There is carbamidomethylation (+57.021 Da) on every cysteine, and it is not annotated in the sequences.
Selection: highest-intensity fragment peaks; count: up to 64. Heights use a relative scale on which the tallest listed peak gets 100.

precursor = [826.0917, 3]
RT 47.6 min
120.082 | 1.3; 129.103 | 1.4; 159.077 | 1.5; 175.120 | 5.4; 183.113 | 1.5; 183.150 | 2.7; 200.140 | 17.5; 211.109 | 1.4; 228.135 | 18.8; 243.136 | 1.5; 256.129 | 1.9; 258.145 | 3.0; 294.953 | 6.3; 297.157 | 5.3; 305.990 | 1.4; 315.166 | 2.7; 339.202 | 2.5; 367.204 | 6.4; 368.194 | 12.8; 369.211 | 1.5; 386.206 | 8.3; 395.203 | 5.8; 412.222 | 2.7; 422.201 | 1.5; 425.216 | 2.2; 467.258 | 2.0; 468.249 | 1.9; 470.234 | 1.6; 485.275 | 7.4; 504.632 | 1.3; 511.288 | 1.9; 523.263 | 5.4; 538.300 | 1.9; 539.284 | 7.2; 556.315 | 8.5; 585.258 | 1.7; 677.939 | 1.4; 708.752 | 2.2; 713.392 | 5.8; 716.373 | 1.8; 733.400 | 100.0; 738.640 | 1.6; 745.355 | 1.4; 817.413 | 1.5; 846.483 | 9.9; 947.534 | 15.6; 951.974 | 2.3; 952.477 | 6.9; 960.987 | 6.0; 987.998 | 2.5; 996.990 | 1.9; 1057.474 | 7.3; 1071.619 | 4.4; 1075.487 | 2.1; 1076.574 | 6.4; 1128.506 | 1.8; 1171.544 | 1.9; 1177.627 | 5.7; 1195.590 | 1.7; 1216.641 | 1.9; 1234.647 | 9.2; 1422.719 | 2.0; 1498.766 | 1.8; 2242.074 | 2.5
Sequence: NLSAVAPSINSGMGTETIPIQGYR, probability 99%
PTMs: none
Precursor error: +4.2 ppm
Share of listed intensity explained: 82%
Protein match: Cyclin-dependent kinase-like 2 (CDKL2, Q92772)
Taxon: Homo sapiens
Order not fixed by the main ion series: N1-L2, P7-S11, G12-M13, P19-I20, G22-Y23
Assigned peaks: 159.077: internal-SA; 175.120: y1; 200.140: a2; 211.109: b2-NH3; 228.135: b2; 256.129: internal-APS; 258.145: internal-SAV; 297.157: b3-H2O; 315.166: b3; 339.202: internal-PIQ; 367.204: y6 2+; 368.194: b4-H2O; 386.206: b4; 395.203: y3; 412.222: internal-PSIN; 467.258: b5-H2O; 468.249: b5-NH3; 485.275: b5; 523.263: y4; 538.300: b6-H2O; 539.284: b6-NH3; 556.315: b6; 716.373: y6-NH3; 733.400: y6; 846.483: y7; 947.534: y8; 951.974: y18-H2O 2+; 952.477: y18-NH3 2+; 960.987: y18 2+; 987.998: y19-NH3 2+; 1076.574: y9; 1177.627: y10; 1216.641: y11-H2O; 1234.647: y11; 1422.719: y13

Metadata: Material from Homo sapiens was analysed. The fragmentation method was HCD.